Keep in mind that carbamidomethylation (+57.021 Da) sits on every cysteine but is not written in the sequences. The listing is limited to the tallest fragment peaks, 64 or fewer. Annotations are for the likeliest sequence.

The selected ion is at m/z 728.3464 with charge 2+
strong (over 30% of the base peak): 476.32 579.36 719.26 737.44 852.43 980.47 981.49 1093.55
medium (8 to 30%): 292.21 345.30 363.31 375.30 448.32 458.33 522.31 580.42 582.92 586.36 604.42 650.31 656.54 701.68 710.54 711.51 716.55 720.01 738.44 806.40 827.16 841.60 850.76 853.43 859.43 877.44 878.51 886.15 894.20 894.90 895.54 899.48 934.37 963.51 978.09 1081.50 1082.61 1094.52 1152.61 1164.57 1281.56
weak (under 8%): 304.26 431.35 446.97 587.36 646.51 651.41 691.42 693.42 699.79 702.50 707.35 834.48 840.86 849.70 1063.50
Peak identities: 980.47 y9, 852.43 y8, 719.26 prec-H2O(2+), 579.36 y5, 737.44 y7, 981.49 y9 M+1, 476.32 b5, 1093.55 y10, 375.30 y3, 650.31 y6, 853.43 y8 M+1, 604.42 b6, 1081.50 b11, 877.44 b9, 522.31 y4, 656.54 y12(2+), 1094.52 y10 M+1, 363.31 b4, 963.51 y9-NH3, 448.32 a5, 738.44 y7 M+1, 1082.61 b11 M+1, 878.51 b9 M+1, 1164.57 y11, 292.21 b3, 806.40 b8, 582.92 y11(2+), 1281.56 b13, 458.33 b5-H2O, 934.37 b10, 859.43 b9-H2O, 1152.61 b12, 580.42 y5 M+1, 586.36 b6-H2O, 1063.50 b11-H2O, 834.48 y8-H2O, 691.42 a7, 304.26 y2, 651.41 y6 M+1
Leading candidate: SGFALQDSAGFAER - 0.99
Mods: none
Molecular formula: C63H94N18O22
Calculated mass: 1454.6790 Da
Error: -0.5 ppm
Share of listed intensity explained: 75%
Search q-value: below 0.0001
Precursor neutral mass: 1454.678 Da
Order not fixed by the main ion series: S1-G2

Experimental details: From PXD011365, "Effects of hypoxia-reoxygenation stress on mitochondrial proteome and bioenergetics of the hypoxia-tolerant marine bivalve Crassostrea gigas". Material from Magallana gigas was analysed. Sample conditions: material: gill mitochondria; extract: phosphoprotein-enriched mitochondrial proteins. The sample was digested using trypsin. Low-resolution MS/MS; allow 0.5 m/z on fragment masses.